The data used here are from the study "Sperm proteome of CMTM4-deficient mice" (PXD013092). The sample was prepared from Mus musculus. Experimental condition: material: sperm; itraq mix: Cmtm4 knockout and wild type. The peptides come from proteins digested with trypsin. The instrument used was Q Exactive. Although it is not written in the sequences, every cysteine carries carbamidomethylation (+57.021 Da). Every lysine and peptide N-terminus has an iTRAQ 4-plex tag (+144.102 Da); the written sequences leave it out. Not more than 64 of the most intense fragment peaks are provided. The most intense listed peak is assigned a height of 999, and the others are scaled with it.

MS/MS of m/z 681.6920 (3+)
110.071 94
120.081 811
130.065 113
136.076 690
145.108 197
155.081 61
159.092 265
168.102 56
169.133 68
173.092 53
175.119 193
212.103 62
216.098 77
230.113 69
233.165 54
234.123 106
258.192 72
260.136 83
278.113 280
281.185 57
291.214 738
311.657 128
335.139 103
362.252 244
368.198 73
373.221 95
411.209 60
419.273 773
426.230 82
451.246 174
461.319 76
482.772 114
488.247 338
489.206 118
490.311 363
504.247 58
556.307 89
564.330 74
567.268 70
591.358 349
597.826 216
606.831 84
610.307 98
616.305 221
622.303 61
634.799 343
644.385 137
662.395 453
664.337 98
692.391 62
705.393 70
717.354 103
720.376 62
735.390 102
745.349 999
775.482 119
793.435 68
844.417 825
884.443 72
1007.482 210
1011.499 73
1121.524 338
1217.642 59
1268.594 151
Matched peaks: y1 +K at 291.21, y2 +A at 362.25, y3 +G at 419.27, y4 +A at 490.31, y5 +T at 591.36, y6 +A at 662.40, y7 +L at 775.48, b1 +D at 260.14, b2 +I at 373.22, b3 +N(+0.98) at 488.25, b4 +Q at 616.31, b5 +E at 745.35, b6 +V at 844.42, b7 +Y at 1007.48, b8 +N at 1121.52, b9 +F at 1268.59, y6-H2O at 644.39, a5 at 717.35, internal AT-H2O at 155.08, internal AT at 173.09, internal TAG-H2O at 212.10, internal TAG at 230.11, internal YN at 278.11, Imm-F at 120.08, Imm-Y at 136.08, whole tag at 145.11
Sequences that fit:
1. DIN(+0.98)QEVYNFLATAGAK (prob. 99%)
Modifications: deamidation on N3
Chemical formula: C86[13C]6H143N21[15N]2O29
Calculated monoisotopic mass: 2042.0564 Da
Precursor mass error: -1.1 ppm
Cleavages seen: 15 of 15
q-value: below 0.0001
Source protein: Aconitate hydratase, mitochondrial (Aco2, Q99KI0)
Location: 145-160